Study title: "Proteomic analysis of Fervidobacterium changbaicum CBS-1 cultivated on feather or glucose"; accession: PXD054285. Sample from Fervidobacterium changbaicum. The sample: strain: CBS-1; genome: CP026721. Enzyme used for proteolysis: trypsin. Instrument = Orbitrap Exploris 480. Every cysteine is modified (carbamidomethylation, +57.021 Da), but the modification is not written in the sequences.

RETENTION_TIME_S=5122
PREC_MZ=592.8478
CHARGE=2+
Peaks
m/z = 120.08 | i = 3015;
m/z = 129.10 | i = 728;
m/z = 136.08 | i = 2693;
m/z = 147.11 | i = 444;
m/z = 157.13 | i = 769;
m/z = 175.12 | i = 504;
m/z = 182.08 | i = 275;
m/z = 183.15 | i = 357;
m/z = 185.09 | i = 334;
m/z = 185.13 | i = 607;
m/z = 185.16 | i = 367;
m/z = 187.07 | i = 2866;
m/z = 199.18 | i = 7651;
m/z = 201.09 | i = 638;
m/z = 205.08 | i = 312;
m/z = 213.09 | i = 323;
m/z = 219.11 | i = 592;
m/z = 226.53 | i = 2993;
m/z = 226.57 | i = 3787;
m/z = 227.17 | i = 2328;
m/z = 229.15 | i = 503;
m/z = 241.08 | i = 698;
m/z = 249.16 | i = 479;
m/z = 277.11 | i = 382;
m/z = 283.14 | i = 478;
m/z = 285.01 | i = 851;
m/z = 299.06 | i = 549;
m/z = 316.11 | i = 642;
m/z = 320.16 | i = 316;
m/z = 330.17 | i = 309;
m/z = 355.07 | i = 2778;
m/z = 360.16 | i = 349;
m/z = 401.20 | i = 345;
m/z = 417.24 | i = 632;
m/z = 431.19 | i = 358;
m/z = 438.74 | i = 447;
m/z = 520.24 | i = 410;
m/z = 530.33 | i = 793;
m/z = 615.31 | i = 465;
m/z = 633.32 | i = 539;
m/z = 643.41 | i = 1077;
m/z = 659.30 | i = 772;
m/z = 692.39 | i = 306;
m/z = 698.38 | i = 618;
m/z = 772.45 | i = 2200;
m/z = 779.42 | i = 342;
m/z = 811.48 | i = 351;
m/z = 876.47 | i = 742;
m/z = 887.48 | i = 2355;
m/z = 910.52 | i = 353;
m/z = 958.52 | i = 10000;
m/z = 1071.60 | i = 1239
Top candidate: IIADEILRLE (prob. 99%)
Mods: none
Elemental formula: C53H93N13O17
Mass error: -0.2 ppm
Matched intensity: 52%
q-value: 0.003
Protein match: histidine kinase (CBS1_05110, A0ABX5QST4)
Species: Fervidobacterium changbaicum
Observed mass: 1183.681 Da
Specificity: one end was not made by the enzyme
Order not shown by the fragments: R8-E10
Annotated peaks:
157.13	internal IA-CO
185.13	internal IA
187.07	internal AD
199.18	a2
227.17	b2
316.11	internal ADE
417.24	y3
530.33	y4
643.41	y5
772.45	y6
887.48	y7
958.52	y8
1071.60	y9